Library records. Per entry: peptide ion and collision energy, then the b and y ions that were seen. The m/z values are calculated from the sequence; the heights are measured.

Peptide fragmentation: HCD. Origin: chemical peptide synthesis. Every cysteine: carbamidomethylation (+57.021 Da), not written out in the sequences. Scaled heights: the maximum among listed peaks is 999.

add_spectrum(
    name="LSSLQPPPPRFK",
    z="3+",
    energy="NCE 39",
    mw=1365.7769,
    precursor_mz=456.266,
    ions=[(147.113,568,"y1"),(201.123,380,"b2"),(288.155,60,"b3"),(322.698,237,"y5 2+"),(371.224,475,"y6 2+"),(401.239,84,"b4"),(419.750,405,"y7 2+"),(529.298,77,"b5"),(547.335,251,"y4"),(627.354,112,"y11 2+"),(644.388,778,"y5"),(741.441,673,"y6"),(838.493,999,"y7")]
)

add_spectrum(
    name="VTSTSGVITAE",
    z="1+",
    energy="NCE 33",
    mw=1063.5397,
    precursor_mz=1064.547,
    ions=[(148.060,203,"y1"),(201.123,463,"b2"),(219.098,315,"y2"),(288.155,108,"b3"),(320.145,267,"y3"),(389.203,122,"b4"),(433.229,143,"y4"),(476.235,92,"b5"),(533.257,999,"b6"),(632.325,613,"b7"),(745.409,130,"b8"),(846.457,53,"b9"),(917.494,40,"b10")]
)

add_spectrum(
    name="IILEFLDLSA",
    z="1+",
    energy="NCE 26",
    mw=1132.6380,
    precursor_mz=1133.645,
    ions=[(227.175,319,"b2"),(340.259,244,"b3"),(469.302,469,"b4"),(616.370,755,"b5"),(665.350,39,"y6"),(729.455,236,"b6"),(844.482,999,"b7"),(957.566,146,"b8"),(1044.598,93,"b9")]
)

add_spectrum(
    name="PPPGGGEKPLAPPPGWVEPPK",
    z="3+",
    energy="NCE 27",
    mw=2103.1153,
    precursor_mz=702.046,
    ions=[(147.113,37,"y1"),(195.113,111,"b2"),(244.166,44,"y2"),(341.218,485,"y3"),(409.214,38,"b9 2+"),(455.245,73,"y8 2+"),(465.756,78,"b10 2+"),(470.261,35,"y4"),(501.274,393,"b11 2+"),(503.771,195,"y9 2+"),(549.801,204,"b12 2+"),(552.298,999,"y10 2+"),(587.816,28,"y11 2+"),(592.273,69,"b7"),(598.327,55,"b13 2+"),(720.367,133,"b8"),(812.430,28,"y7"),(817.420,29,"b9"),(817.938,22,"b17 2+"),(882.459,136,"b18 2+"),(906.986,25,"y18 2+"),(909.483,184,"y8"),(930.504,73,"b10"),(955.512,249,"y19 2+"),(1001.541,394,"b11"),(1004.039,30,"y20 2+"),(1006.536,276,"y9"),(1103.588,467,"y10"),(1174.625,63,"y11"),(1384.762,26,"y13")]
)